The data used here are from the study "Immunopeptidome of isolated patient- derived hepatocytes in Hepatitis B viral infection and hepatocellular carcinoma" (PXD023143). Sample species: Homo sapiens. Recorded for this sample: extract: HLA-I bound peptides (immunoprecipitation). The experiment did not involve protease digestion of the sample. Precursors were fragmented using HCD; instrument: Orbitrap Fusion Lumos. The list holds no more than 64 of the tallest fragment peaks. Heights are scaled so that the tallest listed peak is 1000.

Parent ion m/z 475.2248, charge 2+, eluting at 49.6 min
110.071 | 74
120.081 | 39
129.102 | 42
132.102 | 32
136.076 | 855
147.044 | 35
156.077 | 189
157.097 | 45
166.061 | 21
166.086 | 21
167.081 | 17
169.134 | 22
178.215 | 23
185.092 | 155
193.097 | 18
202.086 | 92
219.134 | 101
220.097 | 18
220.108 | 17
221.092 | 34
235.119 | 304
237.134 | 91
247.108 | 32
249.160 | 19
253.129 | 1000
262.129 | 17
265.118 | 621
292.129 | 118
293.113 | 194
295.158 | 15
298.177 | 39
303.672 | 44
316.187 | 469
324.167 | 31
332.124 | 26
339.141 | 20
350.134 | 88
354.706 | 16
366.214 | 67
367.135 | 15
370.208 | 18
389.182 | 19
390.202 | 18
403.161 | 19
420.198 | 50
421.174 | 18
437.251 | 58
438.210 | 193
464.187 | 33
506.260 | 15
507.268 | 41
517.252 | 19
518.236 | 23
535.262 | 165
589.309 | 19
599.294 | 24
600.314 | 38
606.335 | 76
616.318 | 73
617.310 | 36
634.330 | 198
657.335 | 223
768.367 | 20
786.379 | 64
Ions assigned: {"y2": 253.129, "imm. Y": 136.076, "a2": 265.118, "y2-H2O": 235.119, "y6": 657.335, "b2": 293.113, "y1": 156.077, "internal GYA": 292.129, "b3": 350.134, "imm. H": 110.071, "y3": 366.214, "y7": 786.379, "y4": 437.251, "y5": 600.314, "internal GY": 221.092, "b3-H2O": 332.124, "y7-H2O": 768.367, "internal GY-CO": 193.097, "internal EGYA": 421.174}
What it could be:
1) YEGYALPH, probability 0.98
Modified residues: none
Chemical formula: C45H60N10O13
Mass error: +1.0 ppm
Explained intensity: 61%
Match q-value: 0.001
Precursor neutral mass: 948.435 Da